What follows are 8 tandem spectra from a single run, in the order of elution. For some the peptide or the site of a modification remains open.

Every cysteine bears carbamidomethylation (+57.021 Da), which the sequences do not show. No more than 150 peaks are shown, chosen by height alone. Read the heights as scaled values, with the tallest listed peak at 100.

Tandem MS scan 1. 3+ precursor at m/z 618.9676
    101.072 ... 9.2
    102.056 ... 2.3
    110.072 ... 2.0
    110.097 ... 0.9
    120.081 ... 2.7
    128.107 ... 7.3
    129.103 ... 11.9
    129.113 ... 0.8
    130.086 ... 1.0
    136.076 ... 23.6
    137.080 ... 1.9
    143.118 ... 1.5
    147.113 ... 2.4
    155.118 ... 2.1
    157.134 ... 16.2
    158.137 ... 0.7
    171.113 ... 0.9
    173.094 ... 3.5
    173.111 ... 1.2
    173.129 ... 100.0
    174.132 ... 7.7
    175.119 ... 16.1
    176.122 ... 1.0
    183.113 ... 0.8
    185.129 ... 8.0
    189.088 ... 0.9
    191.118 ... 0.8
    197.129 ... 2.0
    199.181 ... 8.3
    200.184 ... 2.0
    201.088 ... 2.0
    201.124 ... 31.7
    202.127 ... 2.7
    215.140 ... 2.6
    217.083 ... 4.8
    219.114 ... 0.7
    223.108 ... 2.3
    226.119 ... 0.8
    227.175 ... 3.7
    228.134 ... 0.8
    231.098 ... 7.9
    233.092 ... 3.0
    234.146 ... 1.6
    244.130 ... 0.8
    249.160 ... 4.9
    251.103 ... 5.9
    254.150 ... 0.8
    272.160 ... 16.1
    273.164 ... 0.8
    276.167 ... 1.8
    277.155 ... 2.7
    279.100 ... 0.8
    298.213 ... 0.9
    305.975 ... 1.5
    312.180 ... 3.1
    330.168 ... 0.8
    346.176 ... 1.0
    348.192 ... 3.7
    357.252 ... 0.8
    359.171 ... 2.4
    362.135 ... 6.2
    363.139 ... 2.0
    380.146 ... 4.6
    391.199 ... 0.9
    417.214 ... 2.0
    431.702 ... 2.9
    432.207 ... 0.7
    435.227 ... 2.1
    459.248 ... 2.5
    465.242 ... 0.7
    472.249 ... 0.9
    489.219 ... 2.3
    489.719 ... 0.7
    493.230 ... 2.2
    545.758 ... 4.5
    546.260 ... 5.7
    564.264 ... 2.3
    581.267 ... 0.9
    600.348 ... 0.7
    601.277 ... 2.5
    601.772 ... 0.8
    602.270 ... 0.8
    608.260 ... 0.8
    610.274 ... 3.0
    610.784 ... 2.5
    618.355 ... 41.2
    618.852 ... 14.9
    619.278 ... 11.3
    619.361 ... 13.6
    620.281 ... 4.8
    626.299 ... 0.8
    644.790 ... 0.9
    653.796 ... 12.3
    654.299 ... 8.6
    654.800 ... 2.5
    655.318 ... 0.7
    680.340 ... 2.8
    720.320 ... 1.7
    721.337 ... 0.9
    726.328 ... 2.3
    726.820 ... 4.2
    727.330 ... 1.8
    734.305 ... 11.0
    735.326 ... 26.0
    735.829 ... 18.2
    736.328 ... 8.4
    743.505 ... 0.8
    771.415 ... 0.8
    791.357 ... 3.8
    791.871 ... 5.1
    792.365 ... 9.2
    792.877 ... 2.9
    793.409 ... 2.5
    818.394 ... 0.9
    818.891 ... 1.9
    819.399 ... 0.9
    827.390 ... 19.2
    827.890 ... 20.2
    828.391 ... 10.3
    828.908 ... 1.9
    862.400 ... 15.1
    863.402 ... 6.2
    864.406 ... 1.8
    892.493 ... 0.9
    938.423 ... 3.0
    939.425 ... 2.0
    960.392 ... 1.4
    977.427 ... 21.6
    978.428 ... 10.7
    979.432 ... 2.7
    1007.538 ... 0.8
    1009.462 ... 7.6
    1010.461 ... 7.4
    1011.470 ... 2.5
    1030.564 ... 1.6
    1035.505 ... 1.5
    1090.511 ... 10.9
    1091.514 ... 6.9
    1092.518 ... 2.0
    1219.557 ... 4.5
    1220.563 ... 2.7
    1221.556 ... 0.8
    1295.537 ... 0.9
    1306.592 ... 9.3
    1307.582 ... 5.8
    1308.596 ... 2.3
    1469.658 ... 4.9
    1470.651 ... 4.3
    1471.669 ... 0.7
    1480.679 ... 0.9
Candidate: TVAIYSEIDKDCFHR via the M+1 peak (prob. 99%)
Fragment assignments:
173.129	a2
201.124	b2
735.326	y11^2
136.076	imm. Y
977.427	y7
827.890	y13^2 iso1
827.390	y13^2
735.829	y11^2 iso1
157.134	AI-CO internal
175.119	y1
272.160	b3
862.400	y6
653.796	y10^2
734.305	y5
1090.511	y8
978.428	y7 iso1
828.391	y13^2 iso2
1306.592	y10
654.299	y10^2 iso1
736.328	y11^2 iso2
185.129	AI internal
174.132	a2 iso1
1091.514	y8 iso1
863.402	y6 iso1
362.135	YSE-H2O internal
251.103	YS internal
546.260	y8^2 iso1
791.871	y12^2
249.160	IY-CO internal
1469.658	y11
217.083	SE internal
380.146	YSE internal
545.758	y8^2
1219.557	y9
1470.651	y11 iso1
726.820	y11-NH3^2
348.192	AIY internal
312.180	y2
233.092	YS-H2O internal
610.274	y9^2
431.702	y6^2
1220.563	y9 iso1
979.432	y7 iso2
202.127	b2 iso1
120.081	imm. F
277.155	IY internal
654.800	y10^2 iso2
459.248	y3
601.277	y9-H2O^2
223.108	YS-CO internal
726.328	y11-H2O^2
489.219	y7^2
102.056	imm. E
493.230	IYSE internal
435.227	AIYS internal
110.072	imm. H
1092.518	y8 iso2
363.139	YSE-H2O internal iso1
818.891	y13-H2O^2 iso1
137.080	imm. Y iso1
864.406	y6 iso2
143.118	VA-CO internal
960.392	y7-NH3
176.122	y1 iso1
644.790	y10-H2O^2
189.088	SE-CO internal
818.394	y13-H2O^2
819.399	y13-H2O^2 iso2
171.113	VA internal
183.113	b2-H2O
244.130	DK internal
1221.556	y9 iso2
273.164	b3 iso1
129.113	imm. R
254.150	b3-H2O
330.168	SEI internal
489.719	y7^2 iso1
432.207	y6^2 iso1
158.137	AI-CO internal iso1

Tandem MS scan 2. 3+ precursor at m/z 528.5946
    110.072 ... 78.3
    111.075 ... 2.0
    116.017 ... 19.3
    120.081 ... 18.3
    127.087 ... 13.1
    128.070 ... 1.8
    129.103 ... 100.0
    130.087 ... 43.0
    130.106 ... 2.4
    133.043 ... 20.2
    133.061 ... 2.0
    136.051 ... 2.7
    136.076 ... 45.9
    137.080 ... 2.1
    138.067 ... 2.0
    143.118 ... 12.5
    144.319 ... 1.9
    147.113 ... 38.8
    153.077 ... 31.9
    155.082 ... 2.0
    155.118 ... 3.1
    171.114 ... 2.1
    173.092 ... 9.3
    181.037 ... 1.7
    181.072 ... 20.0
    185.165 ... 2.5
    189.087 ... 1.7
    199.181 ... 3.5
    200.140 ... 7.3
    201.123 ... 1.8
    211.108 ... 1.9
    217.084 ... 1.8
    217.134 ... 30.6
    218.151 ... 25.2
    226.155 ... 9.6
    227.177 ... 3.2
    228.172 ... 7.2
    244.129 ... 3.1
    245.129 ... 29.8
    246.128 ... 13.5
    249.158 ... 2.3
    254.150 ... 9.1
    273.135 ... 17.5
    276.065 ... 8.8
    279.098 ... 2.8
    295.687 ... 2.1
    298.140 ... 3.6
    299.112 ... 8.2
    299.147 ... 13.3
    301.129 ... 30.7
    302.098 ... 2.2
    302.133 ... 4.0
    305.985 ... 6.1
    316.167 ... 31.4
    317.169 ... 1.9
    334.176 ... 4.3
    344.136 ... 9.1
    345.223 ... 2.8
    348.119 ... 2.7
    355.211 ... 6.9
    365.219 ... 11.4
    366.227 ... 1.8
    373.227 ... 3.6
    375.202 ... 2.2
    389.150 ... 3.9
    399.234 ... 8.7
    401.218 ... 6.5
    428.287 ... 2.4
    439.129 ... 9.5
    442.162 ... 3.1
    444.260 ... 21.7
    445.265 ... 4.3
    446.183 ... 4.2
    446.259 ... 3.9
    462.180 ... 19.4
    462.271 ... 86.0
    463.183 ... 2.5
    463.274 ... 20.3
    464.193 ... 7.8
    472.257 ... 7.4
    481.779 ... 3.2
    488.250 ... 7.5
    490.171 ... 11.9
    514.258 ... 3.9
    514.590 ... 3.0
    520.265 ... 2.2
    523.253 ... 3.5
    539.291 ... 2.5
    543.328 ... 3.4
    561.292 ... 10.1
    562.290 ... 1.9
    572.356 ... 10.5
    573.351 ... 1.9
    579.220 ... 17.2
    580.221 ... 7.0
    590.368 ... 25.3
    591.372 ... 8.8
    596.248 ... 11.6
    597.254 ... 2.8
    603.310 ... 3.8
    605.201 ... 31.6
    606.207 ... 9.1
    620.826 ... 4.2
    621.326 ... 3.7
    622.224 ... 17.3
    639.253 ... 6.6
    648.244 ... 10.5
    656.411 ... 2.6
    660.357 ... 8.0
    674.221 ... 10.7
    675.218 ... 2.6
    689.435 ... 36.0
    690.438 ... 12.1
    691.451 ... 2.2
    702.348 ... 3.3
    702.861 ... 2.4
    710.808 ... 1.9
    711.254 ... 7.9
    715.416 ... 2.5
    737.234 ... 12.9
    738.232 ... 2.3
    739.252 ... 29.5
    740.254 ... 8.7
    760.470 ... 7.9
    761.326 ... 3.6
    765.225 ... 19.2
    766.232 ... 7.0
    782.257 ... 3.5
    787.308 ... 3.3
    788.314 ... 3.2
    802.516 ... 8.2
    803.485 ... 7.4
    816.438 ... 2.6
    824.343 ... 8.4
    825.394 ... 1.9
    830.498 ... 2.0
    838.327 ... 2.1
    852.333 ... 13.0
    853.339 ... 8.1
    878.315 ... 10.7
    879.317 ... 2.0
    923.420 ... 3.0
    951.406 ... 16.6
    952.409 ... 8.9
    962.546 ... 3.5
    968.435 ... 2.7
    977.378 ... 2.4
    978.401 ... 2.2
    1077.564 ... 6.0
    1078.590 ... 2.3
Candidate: [Carbamyl]-HYYDCIVKPFAK (prob. 90%)
Fragment assignments:
129.103	y1-H2O
462.271	y4
110.072	imm. H
136.076	imm. Y
130.087	y1-NH3
147.113	y1
689.435	y6
153.077	a1
316.167	PFA internal
590.368	y5
218.151	y2
444.260	y4-H2O
463.274	y4 iso1
133.043	imm. C(cam)
181.072	b1
120.081	imm. F
622.224	b4
690.438	y6 iso1
365.219	y3
439.129	YDC internal
344.136	b2
591.372	y5 iso1
802.516	y7
200.140	y2-H2O
1077.564	y9
445.265	y4-H2O iso1
620.826	y10^2
389.150	DCI internal
621.326	y10^2 iso1
373.227	KPF internal
782.257	b5
962.546	y8
702.348	y11^2
481.779	y8^2
442.162	YYD internal
345.223	y6^2
539.291	y9^2
130.106	y1-H2O iso1
295.687	y5^2
137.080	imm. Y iso1
111.075	imm. H iso1
317.169	PFA internal iso1
201.123	y2-NH3

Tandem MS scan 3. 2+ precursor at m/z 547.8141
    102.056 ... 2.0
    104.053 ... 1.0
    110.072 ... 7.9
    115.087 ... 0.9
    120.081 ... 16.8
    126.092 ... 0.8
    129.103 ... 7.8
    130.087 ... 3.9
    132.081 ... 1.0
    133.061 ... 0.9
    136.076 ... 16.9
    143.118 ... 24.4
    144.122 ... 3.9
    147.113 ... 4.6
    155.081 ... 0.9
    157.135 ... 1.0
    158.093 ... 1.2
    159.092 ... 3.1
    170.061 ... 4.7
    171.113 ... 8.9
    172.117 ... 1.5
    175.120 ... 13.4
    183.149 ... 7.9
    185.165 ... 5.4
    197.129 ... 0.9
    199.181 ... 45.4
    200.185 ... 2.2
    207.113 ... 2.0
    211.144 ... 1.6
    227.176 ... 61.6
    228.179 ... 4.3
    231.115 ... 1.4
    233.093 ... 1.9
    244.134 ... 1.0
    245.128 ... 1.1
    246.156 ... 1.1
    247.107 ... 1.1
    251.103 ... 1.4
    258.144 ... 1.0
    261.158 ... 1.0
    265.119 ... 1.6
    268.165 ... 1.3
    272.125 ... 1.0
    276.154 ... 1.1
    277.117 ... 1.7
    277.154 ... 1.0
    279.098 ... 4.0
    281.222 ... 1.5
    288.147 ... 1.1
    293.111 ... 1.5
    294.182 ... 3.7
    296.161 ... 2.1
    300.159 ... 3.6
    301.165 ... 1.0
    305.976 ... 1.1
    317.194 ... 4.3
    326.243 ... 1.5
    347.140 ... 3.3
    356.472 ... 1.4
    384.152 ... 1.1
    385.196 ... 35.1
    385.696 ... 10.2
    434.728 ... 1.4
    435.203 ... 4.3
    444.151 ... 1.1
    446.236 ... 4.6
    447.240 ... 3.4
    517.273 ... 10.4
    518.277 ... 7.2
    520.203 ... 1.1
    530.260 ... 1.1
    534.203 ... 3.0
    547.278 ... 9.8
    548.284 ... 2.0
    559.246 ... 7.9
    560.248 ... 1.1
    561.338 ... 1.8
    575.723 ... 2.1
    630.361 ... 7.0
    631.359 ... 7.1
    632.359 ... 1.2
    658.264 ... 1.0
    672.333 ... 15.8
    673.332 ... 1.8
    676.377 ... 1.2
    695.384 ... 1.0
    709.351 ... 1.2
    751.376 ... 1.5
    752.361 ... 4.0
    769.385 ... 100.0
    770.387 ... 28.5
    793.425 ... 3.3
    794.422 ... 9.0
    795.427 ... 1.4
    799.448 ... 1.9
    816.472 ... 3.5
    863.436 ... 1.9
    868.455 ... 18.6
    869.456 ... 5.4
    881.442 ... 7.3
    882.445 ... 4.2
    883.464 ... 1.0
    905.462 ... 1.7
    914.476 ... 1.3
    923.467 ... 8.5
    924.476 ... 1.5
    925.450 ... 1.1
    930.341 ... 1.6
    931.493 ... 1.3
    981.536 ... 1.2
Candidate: ILVPID[Dehydrated]GTER (prob. 60%) or ILVPIDGTE[Dehydrated]R (prob. 15%) or ILVPIDGT[Dehydrated]ER (prob. 10%)
Fragment assignments for the first candidate:
769.385	y7
227.176	b2
199.181	a2
385.196	y7^2
770.387	y7 iso1
868.455	y8
672.333	y6
175.120	y1
385.696	y7^2 iso1
183.149	PI-CO internal
559.246	y5
869.456	y8 iso1
228.179	b2 iso1
752.361	y7-NH3
200.185	a2 iso1
102.056	imm. E
673.332	y6 iso1
211.144	PI internal
326.243	b3
751.376	y7-H2O
434.728	y8^2
981.536	y9
158.093	y1-NH3
560.248	y5 iso1
197.129	VP internal

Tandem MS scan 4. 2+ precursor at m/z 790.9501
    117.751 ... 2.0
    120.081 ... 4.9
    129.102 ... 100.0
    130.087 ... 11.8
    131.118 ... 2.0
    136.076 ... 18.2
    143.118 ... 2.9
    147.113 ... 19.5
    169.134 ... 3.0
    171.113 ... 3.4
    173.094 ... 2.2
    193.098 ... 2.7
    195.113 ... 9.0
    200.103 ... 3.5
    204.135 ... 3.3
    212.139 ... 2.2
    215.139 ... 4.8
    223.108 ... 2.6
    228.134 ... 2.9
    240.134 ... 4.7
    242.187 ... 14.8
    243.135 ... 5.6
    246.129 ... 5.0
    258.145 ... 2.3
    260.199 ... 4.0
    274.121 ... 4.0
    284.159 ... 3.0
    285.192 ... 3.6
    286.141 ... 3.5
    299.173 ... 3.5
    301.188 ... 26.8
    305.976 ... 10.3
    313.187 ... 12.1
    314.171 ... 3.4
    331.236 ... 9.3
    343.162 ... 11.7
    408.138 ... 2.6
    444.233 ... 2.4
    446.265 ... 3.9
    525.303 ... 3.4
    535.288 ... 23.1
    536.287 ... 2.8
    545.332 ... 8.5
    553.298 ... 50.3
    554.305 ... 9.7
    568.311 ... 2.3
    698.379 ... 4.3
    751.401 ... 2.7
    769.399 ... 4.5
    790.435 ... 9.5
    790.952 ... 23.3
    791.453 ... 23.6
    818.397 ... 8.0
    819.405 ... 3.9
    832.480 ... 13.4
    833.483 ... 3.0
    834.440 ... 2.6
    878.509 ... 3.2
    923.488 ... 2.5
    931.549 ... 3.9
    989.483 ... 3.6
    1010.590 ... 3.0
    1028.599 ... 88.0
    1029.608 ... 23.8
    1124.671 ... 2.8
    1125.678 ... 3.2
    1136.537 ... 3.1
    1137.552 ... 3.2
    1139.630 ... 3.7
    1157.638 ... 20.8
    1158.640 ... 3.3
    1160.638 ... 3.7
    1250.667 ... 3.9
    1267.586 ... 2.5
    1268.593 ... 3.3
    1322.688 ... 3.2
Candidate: E[Dehydrated]ALKEPVSSIVDAIK (prob. 70%) or EALKE[Dehydrated]PVSSIVDAIK (prob. 10%)
Fragment assignments for the first candidate:
129.102	y1-H2O
1028.599	y10
553.298	b5
1029.608	y10 iso1
791.453	precursor^2 iso1
790.952	precursor^2
535.288	b5-H2O
1157.638	y11
147.113	y1
242.187	y2-H2O
832.480	y8
130.087	y1-NH3
554.305	b5 iso1
331.236	y3
545.332	y5
240.134	KE-H2O internal
260.199	y2
931.549	y9
1250.667	b12
446.265	y4
1139.630	y11-H2O
286.141	VDA internal
525.303	a5
1158.640	y11 iso1
833.483	y8 iso1
1010.590	y10-H2O
536.287	b5-H2O iso1
923.488	b9
258.145	KE internal

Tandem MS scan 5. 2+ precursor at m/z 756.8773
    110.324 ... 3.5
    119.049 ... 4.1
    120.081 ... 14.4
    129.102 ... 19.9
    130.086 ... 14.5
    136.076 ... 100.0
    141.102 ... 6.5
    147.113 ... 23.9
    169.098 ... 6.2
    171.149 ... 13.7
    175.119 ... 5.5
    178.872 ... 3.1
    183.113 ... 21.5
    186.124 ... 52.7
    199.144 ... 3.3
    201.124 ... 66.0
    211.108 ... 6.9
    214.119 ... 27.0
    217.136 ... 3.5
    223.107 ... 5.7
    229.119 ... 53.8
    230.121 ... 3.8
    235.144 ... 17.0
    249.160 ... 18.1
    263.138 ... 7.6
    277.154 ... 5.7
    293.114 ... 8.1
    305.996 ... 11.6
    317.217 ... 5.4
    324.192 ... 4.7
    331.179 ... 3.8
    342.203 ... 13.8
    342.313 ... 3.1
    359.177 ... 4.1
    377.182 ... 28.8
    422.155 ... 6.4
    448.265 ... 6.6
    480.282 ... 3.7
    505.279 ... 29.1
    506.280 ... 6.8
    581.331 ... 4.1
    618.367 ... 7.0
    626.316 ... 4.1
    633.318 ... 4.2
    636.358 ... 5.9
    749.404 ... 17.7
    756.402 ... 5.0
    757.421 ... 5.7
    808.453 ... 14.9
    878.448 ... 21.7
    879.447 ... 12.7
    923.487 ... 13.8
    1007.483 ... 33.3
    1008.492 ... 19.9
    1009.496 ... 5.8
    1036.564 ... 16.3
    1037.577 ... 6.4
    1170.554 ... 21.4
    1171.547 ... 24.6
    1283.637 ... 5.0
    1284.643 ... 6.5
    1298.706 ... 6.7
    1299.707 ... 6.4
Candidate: EVLYEEMIGMGIK via the M+1 peak (prob. 99%)
Fragment assignments:
136.076	imm. Y
201.124	a2
229.119	b2
1007.483	b8
505.279	y5
1171.547	y10 iso1
147.113	y1
878.448	y8
1170.554	y10
129.102	y1-H2O
1008.492	b8 iso1
249.160	LY-CO internal
749.404	y7
130.086	y1-NH3
342.203	b3
879.447	y8 iso1
293.114	YE internal
618.367	y6
211.108	b2-H2O
506.280	y5 iso1
448.265	y4
1284.643	y11 iso1
422.155	YEE internal
1009.496	b8 iso2
277.154	LY internal
317.217	y3
1283.637	y11
324.192	b3-H2O
633.318	y11-H2O^2
359.177	IGMG internal
230.121	b2 iso1

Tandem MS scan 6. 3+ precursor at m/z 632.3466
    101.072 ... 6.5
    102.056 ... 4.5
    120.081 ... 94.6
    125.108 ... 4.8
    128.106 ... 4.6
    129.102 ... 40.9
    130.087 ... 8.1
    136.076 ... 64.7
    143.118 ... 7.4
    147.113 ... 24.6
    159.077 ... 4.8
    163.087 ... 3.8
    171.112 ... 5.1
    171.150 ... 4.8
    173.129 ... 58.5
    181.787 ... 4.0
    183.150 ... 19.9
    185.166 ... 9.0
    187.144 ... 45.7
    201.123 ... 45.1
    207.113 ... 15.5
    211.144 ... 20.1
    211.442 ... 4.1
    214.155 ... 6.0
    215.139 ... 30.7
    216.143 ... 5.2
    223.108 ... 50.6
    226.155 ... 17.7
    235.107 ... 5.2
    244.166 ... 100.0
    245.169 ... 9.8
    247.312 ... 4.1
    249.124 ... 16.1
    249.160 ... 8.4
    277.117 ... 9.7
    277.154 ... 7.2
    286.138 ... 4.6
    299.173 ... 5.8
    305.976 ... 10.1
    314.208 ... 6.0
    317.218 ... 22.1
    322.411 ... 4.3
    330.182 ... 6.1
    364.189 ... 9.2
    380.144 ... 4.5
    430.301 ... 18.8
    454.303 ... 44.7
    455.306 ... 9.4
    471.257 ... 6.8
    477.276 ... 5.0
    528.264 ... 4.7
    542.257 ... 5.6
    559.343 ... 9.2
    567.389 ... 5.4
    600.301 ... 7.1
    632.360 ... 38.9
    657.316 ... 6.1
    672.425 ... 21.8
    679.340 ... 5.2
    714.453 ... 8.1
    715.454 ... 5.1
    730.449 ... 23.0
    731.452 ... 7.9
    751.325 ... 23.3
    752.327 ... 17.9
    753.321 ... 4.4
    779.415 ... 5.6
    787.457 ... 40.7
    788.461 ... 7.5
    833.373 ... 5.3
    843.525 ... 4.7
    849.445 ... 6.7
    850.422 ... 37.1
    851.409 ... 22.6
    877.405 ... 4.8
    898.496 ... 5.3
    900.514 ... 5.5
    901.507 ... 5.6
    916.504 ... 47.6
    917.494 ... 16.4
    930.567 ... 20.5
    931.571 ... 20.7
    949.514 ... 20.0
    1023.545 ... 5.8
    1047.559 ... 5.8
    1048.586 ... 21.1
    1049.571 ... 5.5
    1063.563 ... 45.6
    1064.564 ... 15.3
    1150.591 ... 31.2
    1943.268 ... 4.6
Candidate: SYEKENVLSIYIPIPK via the M+2 peak (prob. 60%) or SYEKEN[Deamidated]VLSIYIPIPK via the M+1 peak (prob. 30%)
Fragment assignments for the first candidate:
244.166	y2
136.076	imm. Y
223.108	a2
454.303	y4
129.102	y1-H2O
147.113	y1
751.325	b6
730.449	y6
931.571	y8 iso1
930.567	y8
752.327	b6 iso1
226.155	y2-H2O
245.169	y2 iso1
455.306	y4 iso1
364.189	SIY internal
130.087	y1-NH3
731.452	y6 iso1
471.257	KENV internal
314.208	LSI internal
567.389	y5
833.373	b7-NH3
843.525	y7
102.056	imm. E
380.144	b3

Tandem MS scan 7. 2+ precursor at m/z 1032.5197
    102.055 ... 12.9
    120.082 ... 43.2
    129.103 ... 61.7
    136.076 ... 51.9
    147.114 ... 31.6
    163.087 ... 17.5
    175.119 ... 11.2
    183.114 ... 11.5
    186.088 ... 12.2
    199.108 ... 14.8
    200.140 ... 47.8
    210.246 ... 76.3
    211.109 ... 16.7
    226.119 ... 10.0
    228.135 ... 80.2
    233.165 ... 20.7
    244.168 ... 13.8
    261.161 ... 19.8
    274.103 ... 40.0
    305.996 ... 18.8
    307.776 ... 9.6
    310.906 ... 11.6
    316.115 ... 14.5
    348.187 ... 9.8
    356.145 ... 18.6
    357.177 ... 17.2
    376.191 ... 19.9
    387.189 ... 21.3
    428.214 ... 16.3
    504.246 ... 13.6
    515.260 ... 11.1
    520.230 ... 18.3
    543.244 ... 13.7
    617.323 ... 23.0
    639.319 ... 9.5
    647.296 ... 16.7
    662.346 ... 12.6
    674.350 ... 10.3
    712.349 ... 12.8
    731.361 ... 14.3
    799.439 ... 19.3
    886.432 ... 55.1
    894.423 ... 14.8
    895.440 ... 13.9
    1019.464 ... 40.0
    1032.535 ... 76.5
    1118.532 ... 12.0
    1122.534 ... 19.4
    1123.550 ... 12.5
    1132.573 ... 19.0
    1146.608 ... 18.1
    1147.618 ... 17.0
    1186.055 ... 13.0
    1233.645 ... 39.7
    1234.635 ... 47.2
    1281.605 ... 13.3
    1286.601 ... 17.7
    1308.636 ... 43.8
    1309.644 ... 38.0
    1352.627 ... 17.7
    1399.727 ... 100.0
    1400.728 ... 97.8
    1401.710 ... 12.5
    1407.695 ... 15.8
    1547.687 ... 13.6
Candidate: NLEADLVSVDIYNLENNK via the M+1 peak (prob. 99%)
Fragment assignments:
228.135	b2
129.103	y1-H2O
136.076	imm. Y
200.140	a2
1308.636	y11
1309.644	y11 iso1
147.114	y1
617.323	y5
261.161	y2
1122.534	y9
357.177	b3
211.109	b2-NH3
428.214	b4
1407.695	y12
894.423	y7
316.115	EAD internal
731.361	y6
543.244	b5
504.246	y4
102.055	imm. E

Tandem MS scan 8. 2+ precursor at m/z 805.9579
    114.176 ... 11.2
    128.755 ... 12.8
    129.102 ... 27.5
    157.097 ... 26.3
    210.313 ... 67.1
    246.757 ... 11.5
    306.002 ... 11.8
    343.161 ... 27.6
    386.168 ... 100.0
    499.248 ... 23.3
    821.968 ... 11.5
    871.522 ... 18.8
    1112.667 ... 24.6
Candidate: [Carbamyl]-LNDIIQGLDIINVK (prob. 40%)
Fragment assignments:
386.168	b3
343.161	NDI internal
129.102	a1
157.097	b1
1112.667	y10
499.248	b4
871.522	y8

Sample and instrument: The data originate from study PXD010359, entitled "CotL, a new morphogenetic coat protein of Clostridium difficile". organism=Clostridioides difficile 630. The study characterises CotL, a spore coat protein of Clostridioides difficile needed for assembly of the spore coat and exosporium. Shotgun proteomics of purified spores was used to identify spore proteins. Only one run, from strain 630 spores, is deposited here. Sample details: strain: 630; material: spores; extract: total spore proteins, urea 8 M. Digest: trypsin. Mass spectrometer Q Exactive HF, fragmentation HCD.